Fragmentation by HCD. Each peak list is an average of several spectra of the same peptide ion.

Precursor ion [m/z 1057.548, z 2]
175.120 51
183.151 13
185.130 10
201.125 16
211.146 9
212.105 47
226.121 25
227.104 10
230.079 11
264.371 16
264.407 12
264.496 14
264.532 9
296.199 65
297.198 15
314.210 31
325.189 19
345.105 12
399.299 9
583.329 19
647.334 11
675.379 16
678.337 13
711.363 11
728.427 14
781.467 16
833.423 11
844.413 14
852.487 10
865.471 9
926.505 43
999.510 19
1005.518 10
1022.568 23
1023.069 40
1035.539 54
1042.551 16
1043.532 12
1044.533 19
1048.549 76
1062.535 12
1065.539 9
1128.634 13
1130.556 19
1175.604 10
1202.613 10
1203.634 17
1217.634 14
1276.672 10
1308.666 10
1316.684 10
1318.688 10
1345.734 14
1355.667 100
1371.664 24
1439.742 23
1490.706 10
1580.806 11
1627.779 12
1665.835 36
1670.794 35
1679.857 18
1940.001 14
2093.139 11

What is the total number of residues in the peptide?
18 residues long.

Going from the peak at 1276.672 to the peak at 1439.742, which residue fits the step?
The distance between the peaks is 163.070, which fits the residue mass of tyrosine (Y), 163.063.

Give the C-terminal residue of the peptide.
Residue: arginine (R).

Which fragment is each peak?
175.120: y1 +R
647.334: y5
1062.535: y9
1276.672: y11 +TL
1439.742: y12 +Y
844.413: y14++ +PE[Cation:Na]
201.125: b2 +LS
314.210: b3 +I
675.379: b6 +IPE[Cation:Na]
1940.001: b17
1044.533: y9-H2O
711.363: y12-H2O++
1670.794: y14-NH3
296.199: b3-H2O
1048.549: precursor-H2O++
297.198: b3-H2O M+1

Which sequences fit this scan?
LSIIPEYTLNSTLSWQAR with a sodium ion in place of a proton (+21.982 Da); the site is not settled - confident, 99%

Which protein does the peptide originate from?
Ferrienterobactin receptor (fepA, P05825), residues 621 to 638.